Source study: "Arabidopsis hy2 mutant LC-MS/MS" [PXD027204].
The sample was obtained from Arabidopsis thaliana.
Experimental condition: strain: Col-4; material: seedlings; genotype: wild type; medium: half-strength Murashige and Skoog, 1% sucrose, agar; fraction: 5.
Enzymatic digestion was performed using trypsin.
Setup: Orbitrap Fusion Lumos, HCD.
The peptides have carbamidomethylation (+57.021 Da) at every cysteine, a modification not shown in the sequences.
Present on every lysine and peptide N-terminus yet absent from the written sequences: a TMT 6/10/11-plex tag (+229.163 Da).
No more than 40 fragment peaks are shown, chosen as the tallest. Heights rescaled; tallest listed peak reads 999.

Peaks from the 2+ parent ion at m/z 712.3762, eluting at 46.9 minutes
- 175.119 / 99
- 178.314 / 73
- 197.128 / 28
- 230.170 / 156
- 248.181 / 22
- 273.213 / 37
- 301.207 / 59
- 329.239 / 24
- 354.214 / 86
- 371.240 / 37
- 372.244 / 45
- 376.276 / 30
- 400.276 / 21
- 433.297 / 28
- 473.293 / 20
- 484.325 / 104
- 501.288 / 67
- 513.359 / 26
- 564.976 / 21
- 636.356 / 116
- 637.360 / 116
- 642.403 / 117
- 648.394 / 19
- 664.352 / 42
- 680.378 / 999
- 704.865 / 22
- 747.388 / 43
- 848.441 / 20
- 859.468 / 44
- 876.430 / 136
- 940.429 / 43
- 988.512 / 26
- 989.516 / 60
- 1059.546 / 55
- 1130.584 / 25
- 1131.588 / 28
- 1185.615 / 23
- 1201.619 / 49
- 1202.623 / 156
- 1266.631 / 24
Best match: AAEYM(ox)EIPVR
Assignment confidence: high, 99%
Chemical formula: C60[13C]4H103N14[15N]O19S
Explained intensity: 72%
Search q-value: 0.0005
Neutral mass: 1422.738 Da
Stretches of unproven order: M5-E6, P8-V9
Annotation: 175.12 [y1], 230.17 [cleaved tag], 273.21 [a1], 301.21 [b1], 354.21 [y3-NH3], 371.24 [y3], 372.24 [b2], 473.29 [a3], 484.33 [y4], 501.29 [b3], 636.36 [a4], 664.35 [b4], 680.38 [p-CH4SO^2], 747.39 [b5-CH4SO], 859.47 [y7-CH4SO], 876.43 [b6-CH4SO], 940.43 [b6], 988.51 [y8-CH4SO], 989.52 [b7-CH4SO], 1059.55 [y9-CH4SO]